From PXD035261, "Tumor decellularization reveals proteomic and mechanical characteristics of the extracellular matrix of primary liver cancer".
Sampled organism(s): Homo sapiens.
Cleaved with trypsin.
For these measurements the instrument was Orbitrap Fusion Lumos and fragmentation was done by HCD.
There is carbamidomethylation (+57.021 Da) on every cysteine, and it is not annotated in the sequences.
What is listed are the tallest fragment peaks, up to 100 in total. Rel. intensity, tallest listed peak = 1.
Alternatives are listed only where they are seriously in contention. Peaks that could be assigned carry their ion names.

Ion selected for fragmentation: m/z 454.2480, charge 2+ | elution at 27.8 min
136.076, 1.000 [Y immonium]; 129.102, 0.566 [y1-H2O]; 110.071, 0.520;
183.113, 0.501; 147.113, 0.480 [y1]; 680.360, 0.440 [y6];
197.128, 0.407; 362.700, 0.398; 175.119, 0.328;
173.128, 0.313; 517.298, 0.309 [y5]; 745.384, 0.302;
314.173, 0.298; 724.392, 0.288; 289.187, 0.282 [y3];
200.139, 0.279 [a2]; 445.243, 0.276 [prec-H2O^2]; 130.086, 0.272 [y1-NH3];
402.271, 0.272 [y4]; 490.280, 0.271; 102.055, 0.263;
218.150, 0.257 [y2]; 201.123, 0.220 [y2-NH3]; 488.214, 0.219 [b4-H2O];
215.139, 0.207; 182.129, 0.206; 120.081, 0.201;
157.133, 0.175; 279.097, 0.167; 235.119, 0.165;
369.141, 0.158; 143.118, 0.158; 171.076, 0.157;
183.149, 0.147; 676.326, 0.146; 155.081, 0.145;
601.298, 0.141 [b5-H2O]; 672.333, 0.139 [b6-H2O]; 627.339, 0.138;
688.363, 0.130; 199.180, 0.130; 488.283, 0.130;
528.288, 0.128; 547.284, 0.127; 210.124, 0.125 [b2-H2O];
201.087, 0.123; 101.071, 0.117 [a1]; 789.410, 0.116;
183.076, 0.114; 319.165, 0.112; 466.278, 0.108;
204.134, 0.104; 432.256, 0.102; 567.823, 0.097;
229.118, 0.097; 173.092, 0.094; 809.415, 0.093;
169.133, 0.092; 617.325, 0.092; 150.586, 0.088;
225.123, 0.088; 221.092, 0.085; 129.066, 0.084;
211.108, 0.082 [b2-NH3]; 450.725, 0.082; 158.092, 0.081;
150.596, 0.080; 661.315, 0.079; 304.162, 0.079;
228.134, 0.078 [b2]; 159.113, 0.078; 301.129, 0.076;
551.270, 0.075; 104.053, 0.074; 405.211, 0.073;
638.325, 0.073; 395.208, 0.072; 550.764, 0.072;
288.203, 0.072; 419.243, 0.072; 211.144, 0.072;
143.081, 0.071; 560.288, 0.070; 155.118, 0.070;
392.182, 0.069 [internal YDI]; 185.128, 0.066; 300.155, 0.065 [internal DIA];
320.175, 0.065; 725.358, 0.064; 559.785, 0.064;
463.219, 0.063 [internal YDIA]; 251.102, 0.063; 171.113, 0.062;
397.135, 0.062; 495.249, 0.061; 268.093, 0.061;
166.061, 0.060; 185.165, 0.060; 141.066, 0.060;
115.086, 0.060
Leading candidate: QVYDIAAK [near certain]
Mods: none
Formula: C41H66N10O13
Theoretical neutral mass: 906.4811 Da
Intensity explained: 35%
Cleavages seen: 6 of 7
Species: Homo sapiens
Residues whose order the peaks leave open: Q1-V2